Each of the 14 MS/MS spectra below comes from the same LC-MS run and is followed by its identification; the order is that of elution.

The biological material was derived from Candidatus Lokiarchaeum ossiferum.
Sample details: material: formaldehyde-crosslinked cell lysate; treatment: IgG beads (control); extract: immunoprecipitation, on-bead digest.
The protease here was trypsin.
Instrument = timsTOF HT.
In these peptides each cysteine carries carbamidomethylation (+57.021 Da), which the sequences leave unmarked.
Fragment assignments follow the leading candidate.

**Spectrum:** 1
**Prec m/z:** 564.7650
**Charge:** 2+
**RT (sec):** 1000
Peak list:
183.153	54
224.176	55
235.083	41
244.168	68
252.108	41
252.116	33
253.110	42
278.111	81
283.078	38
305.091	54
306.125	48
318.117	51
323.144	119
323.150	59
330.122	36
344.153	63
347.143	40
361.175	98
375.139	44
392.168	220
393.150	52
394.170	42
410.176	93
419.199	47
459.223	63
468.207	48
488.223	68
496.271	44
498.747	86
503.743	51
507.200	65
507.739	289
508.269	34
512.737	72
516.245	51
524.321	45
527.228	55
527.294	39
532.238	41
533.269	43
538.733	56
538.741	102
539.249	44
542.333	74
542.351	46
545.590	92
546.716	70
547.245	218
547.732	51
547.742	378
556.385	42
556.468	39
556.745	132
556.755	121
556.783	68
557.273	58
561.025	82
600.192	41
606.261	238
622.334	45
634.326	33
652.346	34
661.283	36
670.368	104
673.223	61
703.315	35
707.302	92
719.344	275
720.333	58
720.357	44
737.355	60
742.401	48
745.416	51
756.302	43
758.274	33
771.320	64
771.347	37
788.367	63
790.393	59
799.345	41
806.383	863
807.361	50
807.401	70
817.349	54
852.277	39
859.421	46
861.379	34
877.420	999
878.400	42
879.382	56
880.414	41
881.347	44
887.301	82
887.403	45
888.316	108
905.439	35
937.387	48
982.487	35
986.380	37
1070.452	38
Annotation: y3 +GCR 392.17 | y4 +D 507.20 | y5 +V 606.26 | y6 +I 719.34 | y7 +S 806.38 | y8 +A 877.42 | y9++ +H 507.74 | b2 +NH 252.11 | b3 +A 323.14 | b4 +S 410.18 | b6 +IV 622.33 | b7 +D 737.36 | y2-NH3 318.12 | y3-NH3 375.14 | y7-H2O 788.37 | y8-H2O 859.42 | y9-H2O++ 498.75 | b2-NH3 235.08 | b3-NH3 306.13 | b4-NH3 393.15 | b7-NH3 720.33 | b9-NH3 937.39
Candidate: NHASIVDGCR (99%)
Formula: C44H73N17O16S
Protein: 8-amino-7-oxononanoate synthase (NEF87_001471, A0ABY6HP34)
Observed mass: 1127.515 Da

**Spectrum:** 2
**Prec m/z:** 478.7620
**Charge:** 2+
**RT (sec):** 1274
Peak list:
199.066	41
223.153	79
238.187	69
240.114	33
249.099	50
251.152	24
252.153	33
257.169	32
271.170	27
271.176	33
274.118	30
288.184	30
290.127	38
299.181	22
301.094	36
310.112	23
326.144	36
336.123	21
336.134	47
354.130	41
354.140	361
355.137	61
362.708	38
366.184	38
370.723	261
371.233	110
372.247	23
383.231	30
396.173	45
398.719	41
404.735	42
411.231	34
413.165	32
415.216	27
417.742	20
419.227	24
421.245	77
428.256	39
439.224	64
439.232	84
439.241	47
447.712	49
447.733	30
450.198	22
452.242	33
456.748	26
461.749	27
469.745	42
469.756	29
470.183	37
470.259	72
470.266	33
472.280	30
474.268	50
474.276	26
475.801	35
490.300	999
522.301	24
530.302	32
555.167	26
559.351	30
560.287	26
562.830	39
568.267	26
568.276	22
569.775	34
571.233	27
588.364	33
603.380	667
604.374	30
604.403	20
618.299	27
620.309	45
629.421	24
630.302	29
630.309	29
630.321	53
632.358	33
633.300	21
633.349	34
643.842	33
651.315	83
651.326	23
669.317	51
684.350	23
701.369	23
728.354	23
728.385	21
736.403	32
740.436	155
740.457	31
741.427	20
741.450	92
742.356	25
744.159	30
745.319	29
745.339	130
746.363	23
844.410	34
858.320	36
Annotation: y4 490.30 | y5 +I 603.38 | y6 +H 740.44 | y6++ 370.72 | y7++ +T 421.25 | b3 +DTH 354.14 | b5 +IT 568.28 | b6 +T 669.32 | y2-NH3 271.18 | y3-H2O 371.23 | y4-H2O 472.28 | b3-H2O 336.13 | b6-H2O 651.32 | a3 326.14 | parent-H2O++ 469.76
Candidate: DTHITTIR (99%)
Formula: C40H69N13O14
Protein: ornithine aminotransferase (NEF87_004673, A0ABY6HXY3)
Observed mass: 955.509 Da

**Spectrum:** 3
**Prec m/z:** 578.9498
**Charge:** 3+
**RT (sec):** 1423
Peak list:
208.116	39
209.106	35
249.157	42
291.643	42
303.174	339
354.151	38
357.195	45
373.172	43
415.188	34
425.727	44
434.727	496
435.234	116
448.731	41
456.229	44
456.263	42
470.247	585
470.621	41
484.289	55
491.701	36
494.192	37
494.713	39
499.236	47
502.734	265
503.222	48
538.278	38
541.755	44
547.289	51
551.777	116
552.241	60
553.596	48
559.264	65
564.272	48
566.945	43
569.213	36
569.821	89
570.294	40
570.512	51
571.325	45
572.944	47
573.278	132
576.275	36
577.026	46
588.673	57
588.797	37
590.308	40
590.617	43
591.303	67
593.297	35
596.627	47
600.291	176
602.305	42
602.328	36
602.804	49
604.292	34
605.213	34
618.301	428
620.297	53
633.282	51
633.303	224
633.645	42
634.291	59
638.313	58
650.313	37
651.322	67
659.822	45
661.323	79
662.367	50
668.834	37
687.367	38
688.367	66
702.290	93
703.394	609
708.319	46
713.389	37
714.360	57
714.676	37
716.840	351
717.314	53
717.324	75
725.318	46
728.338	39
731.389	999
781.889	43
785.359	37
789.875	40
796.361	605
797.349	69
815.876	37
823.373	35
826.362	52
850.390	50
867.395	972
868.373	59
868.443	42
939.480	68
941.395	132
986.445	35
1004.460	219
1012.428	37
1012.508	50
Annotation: y2 +QR 303.17 | y5 +TND 633.30 | y6 +Y 796.36 | y7 +A 867.40 | y8 +H 1004.46 | y8++ 502.73 | y9++ +I 559.26 | y14++ 789.88 | b6 618.30 | b7 +I 731.39 | b8 +H 868.44 | b8++ 434.73 | b9 +A 939.48 | b9++ 470.25 | b10++ +Y 551.78 | b11++ +T 602.31 | b13++ +ND 716.84 | y8-H2O 986.45 | y11-H2O++ 651.32 | y12-NH3++ 717.32 | b5-H2O 499.24 | b6-H2O 600.29 | b7-H2O 713.39 | b7-NH3 714.36 | b7-H2O++ 357.20 | b8-H2O++ 425.73 | b11-H2O++ 593.30 | b12-H2O++ 650.31 | b13-NH3++ 708.32 | a6 590.31 | a7 703.39 | parent-H2O+++ 572.94 | parent-NH3+++ 573.28 | internal YTND 494.19 | b11++ M+1 602.80
Candidate: RGAMTTIHAYTNDQR (99%)
Formula: C71H115N25O24S
Protein: glyceraldehyde-3-phosphate dehydrogenase (NAD(P)(+)) (phosphorylating) (NEF87_004364, A0ABY6HZS9)
Observed mass: 1733.828 Da

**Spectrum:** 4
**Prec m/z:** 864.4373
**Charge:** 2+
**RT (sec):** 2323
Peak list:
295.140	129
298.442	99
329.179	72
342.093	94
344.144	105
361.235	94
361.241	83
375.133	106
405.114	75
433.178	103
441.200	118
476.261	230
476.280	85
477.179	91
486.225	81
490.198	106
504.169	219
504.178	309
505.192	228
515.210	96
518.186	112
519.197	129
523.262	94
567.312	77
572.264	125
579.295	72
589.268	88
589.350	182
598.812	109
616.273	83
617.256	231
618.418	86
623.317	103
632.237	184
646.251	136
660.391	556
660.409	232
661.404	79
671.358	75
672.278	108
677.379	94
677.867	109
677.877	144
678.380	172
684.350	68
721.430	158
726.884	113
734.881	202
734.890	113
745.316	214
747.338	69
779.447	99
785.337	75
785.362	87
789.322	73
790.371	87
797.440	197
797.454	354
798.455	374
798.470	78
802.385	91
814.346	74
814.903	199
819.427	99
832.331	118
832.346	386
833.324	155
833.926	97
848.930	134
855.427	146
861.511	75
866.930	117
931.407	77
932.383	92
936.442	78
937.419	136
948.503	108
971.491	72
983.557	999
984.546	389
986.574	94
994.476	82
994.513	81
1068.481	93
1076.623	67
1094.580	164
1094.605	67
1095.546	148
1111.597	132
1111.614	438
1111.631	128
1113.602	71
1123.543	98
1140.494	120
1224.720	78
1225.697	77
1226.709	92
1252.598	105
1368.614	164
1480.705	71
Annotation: y3 +LTK 361.24 | y4 +D 476.28 | y5 +I 589.35 | y6 +A 660.39 | y7 +H 797.45 | y9 +SV 983.56 | y10 +Q 1111.61 | y12++ +EI 677.38 | y13++ +D 734.89 | y14++ +C 814.90 | b3 +VCD 375.13 | b4 +E 504.18 | b5 +I 617.26 | b6 +Q 745.32 | b7 +S 832.35 | b8 +V 931.41 | b9 +H 1068.48 | b11 +AI 1252.60 | b13 +DL 1480.71 | y7-H2O 779.45 | y10-NH3 1094.58 | b7-H2O 814.35 | a5 589.27 | parent-H2O++ 855.43 | internal IQS 329.18 | y12++ M+1 677.88 | y12++ M+2 678.38
Candidate: VCDEIQSVHAIDLTK (99%)
Formula: C73H122N20O26S
Protein: NAD(P)H-quinone oxidoreductase subunit I, chloroplastic (NEF87_001209, A0ABY6HR14)
Observed mass: 1726.860 Da

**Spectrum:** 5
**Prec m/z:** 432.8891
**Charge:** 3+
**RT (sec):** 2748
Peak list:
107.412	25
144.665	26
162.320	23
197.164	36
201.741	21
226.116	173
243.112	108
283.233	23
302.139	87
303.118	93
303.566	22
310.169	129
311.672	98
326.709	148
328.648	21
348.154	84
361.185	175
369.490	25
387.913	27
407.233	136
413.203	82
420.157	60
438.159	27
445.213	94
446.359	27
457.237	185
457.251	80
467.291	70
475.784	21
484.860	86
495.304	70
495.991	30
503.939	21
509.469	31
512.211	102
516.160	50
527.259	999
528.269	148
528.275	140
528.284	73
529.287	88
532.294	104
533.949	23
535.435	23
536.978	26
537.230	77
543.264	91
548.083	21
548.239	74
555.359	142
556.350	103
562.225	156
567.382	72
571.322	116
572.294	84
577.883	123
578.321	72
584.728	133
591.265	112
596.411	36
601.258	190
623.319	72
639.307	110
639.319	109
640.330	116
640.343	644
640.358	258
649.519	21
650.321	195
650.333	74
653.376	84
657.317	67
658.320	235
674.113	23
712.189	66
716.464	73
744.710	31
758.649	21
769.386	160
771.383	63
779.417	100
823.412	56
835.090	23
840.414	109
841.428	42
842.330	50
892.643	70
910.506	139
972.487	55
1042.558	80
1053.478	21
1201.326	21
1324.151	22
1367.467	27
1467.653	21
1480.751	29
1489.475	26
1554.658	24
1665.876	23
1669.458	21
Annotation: y3 +FYK 457.25 | y4 +A 528.28 | y5 +E 657.32 | b4 527.26 | b5 +I 640.34 | b6 +E 769.39 | b7 +A 840.41 | y5-H2O 639.32 | b5-NH3 623.32 | b5-H2O++ 311.67 | b7-NH3 823.41 | internal EAF 348.15
Candidate: KPWDIEAFYK (85%)
Formula: C64H89N13O16
Protein: Glutamyl-tRNA(Gln) amidotransferase subunit E (gatE, A0ABY6HRA0)
Observed mass: 1295.645 Da

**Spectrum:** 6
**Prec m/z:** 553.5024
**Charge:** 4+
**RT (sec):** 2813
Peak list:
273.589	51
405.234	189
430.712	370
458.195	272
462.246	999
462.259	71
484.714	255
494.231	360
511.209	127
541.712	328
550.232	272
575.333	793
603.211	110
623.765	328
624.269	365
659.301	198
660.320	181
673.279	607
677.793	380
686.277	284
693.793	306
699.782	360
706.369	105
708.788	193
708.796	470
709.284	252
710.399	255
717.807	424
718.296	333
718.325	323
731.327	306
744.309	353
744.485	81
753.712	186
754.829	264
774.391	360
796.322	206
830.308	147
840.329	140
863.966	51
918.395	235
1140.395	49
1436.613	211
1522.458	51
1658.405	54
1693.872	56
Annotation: y3 +VMR 405.23 | y4 +G 462.25 | y5 +I 575.33 | y6 +M 706.37 | b8++ 484.71 | b9++ +M 550.23 | b10++ +F 623.77 | b12++ +TS 717.81 | b9-NH3++ 541.71 | b12-H2O++ 708.80 | b12-NH3++ 709.28 | b13-H2O++ 744.31 | b10++ M+1 624.27
Candidate: KSDEQHQDMFTSAMIGVMR (90%)
Formula: C91H147N27O31S3
Protein: Uncharacterized protein (NEF87_004636, A0ABY6HYD1)
Observed mass: 2209.980 Da

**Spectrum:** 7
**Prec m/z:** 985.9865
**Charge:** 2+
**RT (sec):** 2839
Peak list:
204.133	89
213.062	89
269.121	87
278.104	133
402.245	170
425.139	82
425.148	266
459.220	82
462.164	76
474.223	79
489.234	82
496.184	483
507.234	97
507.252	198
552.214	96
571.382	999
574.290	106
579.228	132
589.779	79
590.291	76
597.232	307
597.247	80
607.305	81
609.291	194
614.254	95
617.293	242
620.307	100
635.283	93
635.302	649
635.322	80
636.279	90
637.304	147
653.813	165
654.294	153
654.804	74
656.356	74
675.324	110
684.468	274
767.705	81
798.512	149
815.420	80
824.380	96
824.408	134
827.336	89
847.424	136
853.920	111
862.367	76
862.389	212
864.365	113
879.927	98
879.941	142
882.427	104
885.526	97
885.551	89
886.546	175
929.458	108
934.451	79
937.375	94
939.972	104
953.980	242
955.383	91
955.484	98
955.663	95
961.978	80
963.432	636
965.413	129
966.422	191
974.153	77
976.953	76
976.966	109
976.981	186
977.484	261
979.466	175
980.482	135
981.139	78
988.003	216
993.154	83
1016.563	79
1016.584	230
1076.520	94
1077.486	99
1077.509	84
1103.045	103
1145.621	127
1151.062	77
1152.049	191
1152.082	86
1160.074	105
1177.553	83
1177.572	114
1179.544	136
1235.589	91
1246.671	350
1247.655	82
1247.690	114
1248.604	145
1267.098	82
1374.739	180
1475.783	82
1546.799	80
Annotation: y5 571.38 | y6 +L 684.47 | y7 +N 798.51 | y8 +S 885.55 | y9 +M 1016.58 | y10 +E 1145.62 | y11 +T 1246.67 | y12 +Q 1374.74 | y13 +T 1475.78 | y14 +A 1546.80 | y15++ +M[Oxidation] 847.42 | b3 +NYM[Oxidation] 425.15 | b4 +A 496.18 | b5 +T 597.23 | b8 +QTE 955.38 | b5-H2O 579.23 | b8-H2O 937.38 | parent-CH4SO++ 953.98 | parent-H2O++ 976.98 | parent-NH3++ 977.48 | internal EMSN 462.16
Candidate: NYM[Oxidation]ATQTEMSNLPLTIK (99%)
Formula: C84H139N21O29S2
Protein: SDR family oxidoreductase (NEF87_001311, A0ABY6HND7)
Observed mass: 1969.958 Da

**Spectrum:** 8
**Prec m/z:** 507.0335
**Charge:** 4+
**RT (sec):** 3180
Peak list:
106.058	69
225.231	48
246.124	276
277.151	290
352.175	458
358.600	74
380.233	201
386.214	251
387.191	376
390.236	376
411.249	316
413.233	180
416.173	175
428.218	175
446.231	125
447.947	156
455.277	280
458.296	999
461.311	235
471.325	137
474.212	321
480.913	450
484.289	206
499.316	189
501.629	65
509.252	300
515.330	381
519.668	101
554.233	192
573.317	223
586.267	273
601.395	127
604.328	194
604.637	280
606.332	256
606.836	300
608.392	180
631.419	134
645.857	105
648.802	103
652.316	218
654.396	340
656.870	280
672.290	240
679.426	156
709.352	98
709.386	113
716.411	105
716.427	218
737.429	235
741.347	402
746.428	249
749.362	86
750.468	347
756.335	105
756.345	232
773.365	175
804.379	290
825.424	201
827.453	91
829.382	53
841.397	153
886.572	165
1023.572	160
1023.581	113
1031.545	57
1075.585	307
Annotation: y4 471.33 | y5 +H 608.39 | y6 +A 679.43 | y7 +A 750.47 | y9 +CL 1023.58 | y11++ +ST 606.33 | b2 +YL 277.15 | b3 +I 390.24 | b15++ 827.45 | y11++ M+1 606.84
Candidate: YLIPDLVSTCLAAHVKPK (90%)
Formula: C93H153N23O25S
Protein: Imidazolonepropionase (NEF87_001146, A0ABY6HMX3)
Observed mass: 2024.105 Da

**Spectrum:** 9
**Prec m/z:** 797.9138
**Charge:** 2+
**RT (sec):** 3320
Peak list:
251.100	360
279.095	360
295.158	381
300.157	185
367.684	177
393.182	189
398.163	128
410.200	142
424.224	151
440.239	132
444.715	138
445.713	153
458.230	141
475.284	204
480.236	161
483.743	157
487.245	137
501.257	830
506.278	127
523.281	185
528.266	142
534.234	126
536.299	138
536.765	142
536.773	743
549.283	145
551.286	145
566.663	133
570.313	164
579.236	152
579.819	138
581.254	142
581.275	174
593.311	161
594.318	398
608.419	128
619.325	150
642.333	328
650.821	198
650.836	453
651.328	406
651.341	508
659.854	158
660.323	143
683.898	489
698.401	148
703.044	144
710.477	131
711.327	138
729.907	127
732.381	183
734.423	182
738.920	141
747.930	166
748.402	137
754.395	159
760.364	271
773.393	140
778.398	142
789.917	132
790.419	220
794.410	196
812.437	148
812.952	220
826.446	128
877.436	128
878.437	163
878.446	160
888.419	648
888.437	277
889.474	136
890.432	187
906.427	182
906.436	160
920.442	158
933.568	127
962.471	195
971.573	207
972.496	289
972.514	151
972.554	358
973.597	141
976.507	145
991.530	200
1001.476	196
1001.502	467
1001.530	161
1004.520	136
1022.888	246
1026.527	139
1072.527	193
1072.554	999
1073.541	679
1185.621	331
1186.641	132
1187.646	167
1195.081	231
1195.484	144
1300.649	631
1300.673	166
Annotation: y3 +DYL 410.20 | y4 +I 523.28 | y5 +A 594.32 | b7 760.36 | b8 +Q 888.42 | b8++ 444.72 | b9 +L 1001.50 | b9++ 501.26 | b10 +A 1072.55 | b10++ 536.77 | b11 +I 1185.62 | b11++ 593.31 | b12 +D 1300.65 | b12++ 650.84 | b10-NH3++ 528.27 | internal AID 300.16 | b12++ M+1 651.34
Candidate: KISQGDMQLAIDYL (90%)
Formula: C70H115N17O23S
Observed mass: 1593.813 Da

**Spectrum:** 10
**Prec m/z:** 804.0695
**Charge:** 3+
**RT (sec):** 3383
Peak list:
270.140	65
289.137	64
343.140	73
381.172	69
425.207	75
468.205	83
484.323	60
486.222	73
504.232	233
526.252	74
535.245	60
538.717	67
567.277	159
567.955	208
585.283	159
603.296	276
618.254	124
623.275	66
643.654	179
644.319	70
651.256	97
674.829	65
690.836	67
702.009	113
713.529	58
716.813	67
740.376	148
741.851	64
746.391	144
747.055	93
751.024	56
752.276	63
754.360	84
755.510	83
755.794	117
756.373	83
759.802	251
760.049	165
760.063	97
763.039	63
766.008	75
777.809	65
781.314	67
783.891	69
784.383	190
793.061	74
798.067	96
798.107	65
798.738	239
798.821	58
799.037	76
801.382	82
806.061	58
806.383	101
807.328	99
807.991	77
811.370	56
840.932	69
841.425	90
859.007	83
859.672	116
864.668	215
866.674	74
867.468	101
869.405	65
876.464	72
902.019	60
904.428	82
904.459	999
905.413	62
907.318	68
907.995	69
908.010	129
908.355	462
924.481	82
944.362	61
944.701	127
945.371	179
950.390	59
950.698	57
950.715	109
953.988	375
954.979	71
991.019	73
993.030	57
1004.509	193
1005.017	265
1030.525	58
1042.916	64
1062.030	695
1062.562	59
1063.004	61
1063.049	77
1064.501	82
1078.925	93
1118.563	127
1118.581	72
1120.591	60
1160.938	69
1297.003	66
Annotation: y7 867.47 | y13++ 783.89 | y16++ +GAL 904.46 | y17++ +V 953.99 | y18++ +T 1004.51 | y19++ +D 1062.03 | y20++ +I 1118.56 | b5 504.23 | b6 +V 603.30 | b11 1030.53 | b14++ +HNV 690.84 | b3-H2O 270.14 | b5-H2O 486.22 | b6-H2O 585.28 | parent-H2O+++ 798.07 | y18++ M+1 1005.02
Candidate: SSIDTVGALGEHNVYLMYEIAK (90%)
Formula: C107H168N26O35S
Protein: VWFA domain-containing protein (NEF87_002797, A0ABY6HUH9)
Observed mass: 2409.187 Da

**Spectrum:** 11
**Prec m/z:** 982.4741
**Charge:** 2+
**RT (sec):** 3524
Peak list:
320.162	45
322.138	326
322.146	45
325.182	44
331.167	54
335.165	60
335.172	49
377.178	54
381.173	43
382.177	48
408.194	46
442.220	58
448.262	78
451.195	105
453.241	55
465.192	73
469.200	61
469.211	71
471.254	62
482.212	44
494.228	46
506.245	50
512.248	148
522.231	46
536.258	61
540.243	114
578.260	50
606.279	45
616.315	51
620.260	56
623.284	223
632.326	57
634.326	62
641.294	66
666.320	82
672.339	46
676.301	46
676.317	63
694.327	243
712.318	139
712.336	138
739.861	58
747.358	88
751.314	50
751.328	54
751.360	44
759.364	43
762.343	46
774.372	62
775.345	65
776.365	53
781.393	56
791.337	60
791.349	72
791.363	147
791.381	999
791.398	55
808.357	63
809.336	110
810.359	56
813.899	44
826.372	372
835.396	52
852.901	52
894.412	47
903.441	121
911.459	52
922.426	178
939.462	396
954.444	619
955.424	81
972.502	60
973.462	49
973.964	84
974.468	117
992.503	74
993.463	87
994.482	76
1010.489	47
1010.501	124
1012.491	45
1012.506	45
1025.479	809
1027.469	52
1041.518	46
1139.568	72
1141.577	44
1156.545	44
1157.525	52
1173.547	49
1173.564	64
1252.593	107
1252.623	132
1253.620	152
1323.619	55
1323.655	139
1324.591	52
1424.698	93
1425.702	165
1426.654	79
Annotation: y3 +MGK 335.17 | y4 +L 448.26 | y6 +MD 694.33 | y7 +P 791.38 | y8 +Y 954.44 | y9 +A 1025.48 | y11 +NI 1252.59 | y12 +A 1323.66 | y13 +T 1424.70 | y16++ +YFA 903.44 | b3 +SAY 322.14 | b4 +F 469.21 | b5 +A 540.24 | b6 +T 641.29 | b7 +A 712.34 | b8 +N 826.37 | b9 +I 939.46 | b10 +A 1010.49 | b11 +Y 1173.56 | y6-H2O 676.32 | y14-NH3++ 739.86 | y16-H2O++ 894.41 | b4-H2O 451.20 | b5-H2O 522.23 | b6-H2O 623.28 | b8-H2O 808.36 | b8-NH3 809.34 | b9-NH3 922.43 | b10-H2O 992.50 | b10-NH3 993.46 | b11-NH3 1156.55 | a5 512.25 | a9 911.46 | parent-H2O++ 973.46 | parent-NH3++ 973.96 | internal FAT 320.16 | internal AYF 382.18 | parent-NH3++ M+1 974.47
Candidate: SAYFATANIAYPMDLMGK (99%)
Formula: C89H134N20O26S2
Protein: Thiamine pyrophosphate enzyme TPP-binding domain-containing protein (NEF87_002873, A0ABY6HSV5)
Observed mass: 1962.934 Da

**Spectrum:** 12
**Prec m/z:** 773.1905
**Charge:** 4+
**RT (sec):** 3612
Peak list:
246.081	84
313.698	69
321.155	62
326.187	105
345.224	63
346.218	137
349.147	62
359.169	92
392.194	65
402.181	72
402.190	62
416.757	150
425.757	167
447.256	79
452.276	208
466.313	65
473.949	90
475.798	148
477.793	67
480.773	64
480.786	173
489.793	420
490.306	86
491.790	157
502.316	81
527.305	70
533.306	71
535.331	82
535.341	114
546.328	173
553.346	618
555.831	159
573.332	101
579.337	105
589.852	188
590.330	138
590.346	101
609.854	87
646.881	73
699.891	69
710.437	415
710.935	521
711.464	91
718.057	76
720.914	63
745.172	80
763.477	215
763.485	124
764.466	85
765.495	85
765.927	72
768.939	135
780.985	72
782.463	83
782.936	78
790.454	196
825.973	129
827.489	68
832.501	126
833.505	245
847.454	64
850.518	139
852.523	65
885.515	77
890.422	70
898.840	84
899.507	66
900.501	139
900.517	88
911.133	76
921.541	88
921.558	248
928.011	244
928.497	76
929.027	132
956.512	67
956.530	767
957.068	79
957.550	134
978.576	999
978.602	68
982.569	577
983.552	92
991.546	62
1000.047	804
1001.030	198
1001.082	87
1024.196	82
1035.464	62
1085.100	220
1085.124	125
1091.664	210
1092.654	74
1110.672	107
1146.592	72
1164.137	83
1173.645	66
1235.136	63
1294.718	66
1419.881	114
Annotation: y3 +LGR 345.22 | y5 +LD 573.33 | y9 885.52 | y10 +P 982.57 | y10++ 491.79 | y11 +K 1110.67 | y11++ 555.83 | y14 +PVI 1419.88 | y14++ 710.44 | y15++ +C 790.45 | y15+++ 527.31 | y16++ +A 825.97 | y17++ +F 899.51 | y18++ +G 928.01 | y19++ +G 956.53 | y20++ +S 1000.05 | y22++ +GL 1085.10 | y24++ +SA 1164.14 | b4 466.31 | b5 +S 553.35 | b7 +PL 763.49 | b8 +S 850.52 | b8++ 425.76 | b9 +A 921.56 | b10 +G 978.58 | b10++ 489.79 | b11 +L 1091.66 | b11++ 546.33 | b12++ +S 589.85 | b14++ +GG 646.88 | y11-H2O 1092.65 | y20-NH3++ 991.55 | b5-H2O 535.33 | b8-H2O 832.50 | b8-H2O++ 416.76 | b9-H2O++ 452.28 | b10-H2O++ 480.79 | b13-NH3++ 609.85 | parent-NH3++++ 768.94 | y14++ M+1 710.94
Candidate: RIPVSPLSAGLSGGFACPVIKPGGVVLDLGR (99%)
Formula: C139H233N39O38S
Protein: FAD-binding PCMH-type domain-containing protein (NEF87_004856, A0ABY6I174)
Observed mass: 3088.733 Da

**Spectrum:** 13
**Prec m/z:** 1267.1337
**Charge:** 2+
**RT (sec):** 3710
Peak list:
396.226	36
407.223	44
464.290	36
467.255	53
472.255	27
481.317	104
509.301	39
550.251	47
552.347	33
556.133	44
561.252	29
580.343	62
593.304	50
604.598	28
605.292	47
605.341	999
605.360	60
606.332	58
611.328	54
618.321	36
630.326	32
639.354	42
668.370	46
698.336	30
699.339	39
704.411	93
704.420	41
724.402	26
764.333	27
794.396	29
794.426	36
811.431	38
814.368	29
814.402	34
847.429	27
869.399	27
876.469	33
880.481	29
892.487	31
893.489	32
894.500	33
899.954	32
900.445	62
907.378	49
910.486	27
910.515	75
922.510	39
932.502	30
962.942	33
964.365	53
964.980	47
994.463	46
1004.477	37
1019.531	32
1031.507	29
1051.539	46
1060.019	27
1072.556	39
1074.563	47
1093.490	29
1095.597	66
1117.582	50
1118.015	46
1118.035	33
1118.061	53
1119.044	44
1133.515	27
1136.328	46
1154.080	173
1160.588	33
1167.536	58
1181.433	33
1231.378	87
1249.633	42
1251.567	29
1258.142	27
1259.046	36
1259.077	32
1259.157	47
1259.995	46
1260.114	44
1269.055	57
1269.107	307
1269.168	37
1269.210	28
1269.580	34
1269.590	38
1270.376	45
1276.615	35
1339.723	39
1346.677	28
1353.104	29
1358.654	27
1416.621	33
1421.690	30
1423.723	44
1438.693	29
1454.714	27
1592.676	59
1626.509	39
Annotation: y5 605.34 | y6 +V 704.41 | y8 +DL 932.50 | y9 +Y 1095.60 | y11 +YY 1421.69 | y20++ 1118.06 | b4 396.23 | b5 +I 509.30 | b6 +A 580.34 | b8 +SG 724.40 | b9 +S 811.43 | b10 +V 910.49 | b14 1438.69 | y18-NH3++ 1004.48 | b9-NH3 794.40 | b10-H2O 892.49 | b10-NH3 893.49 | a6 552.35 | parent-H2O++ 1258.14 | b10-NH3 M+1 894.50
Candidate: INAPIASGSVSDYYYDLVPGIYR (99%)
Formula: C117H173N27O36
Protein: Uncharacterized protein (NEF87_001679, A0ABY6HS53)
Observed mass: 2532.253 Da

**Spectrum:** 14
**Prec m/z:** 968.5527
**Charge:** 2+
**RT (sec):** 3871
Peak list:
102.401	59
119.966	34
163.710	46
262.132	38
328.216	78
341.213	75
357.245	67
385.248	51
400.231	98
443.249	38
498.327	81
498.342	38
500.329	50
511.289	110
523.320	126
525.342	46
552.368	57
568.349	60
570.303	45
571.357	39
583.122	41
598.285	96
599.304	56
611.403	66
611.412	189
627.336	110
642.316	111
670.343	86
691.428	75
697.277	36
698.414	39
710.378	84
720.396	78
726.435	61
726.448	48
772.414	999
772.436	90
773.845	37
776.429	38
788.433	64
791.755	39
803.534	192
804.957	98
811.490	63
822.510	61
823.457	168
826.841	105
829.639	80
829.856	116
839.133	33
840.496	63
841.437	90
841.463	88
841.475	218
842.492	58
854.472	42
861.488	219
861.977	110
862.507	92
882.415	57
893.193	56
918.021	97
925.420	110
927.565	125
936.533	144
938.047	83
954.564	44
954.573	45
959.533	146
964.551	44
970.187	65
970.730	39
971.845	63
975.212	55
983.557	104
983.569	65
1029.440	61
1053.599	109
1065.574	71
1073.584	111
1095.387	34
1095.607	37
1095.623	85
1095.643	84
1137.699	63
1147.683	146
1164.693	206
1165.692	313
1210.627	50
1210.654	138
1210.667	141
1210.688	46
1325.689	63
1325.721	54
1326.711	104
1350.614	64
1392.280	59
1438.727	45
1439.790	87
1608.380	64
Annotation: y7 772.41 | y10 +LPI 1095.64 | y11 +D 1210.67 | y12 +D 1325.69 | y14++ +IL 776.43 | y15++ +G 804.96 | y16++ +L 861.49 | y17++ +L 918.02 | b4 385.25 | b5 +I 498.33 | b6 +L 611.41 | b7 +D 726.44 | b8 +D 841.46 | b9 +L 954.56 | b11 +PI 1164.69 | y9-H2O 964.55 | b8-H2O 823.46 | b9-H2O 936.53 | parent-H2O++ 959.53 | internal PSKPT 511.29 | internal PIPSK 523.32
Candidate: TLLGILDDLPIPSKPTDK (99%)
Formula: C88H150N20O28
Protein: Elongation factor 1-alpha (tuf, A0ABY6HQ50)
Observed mass: 1935.091 Da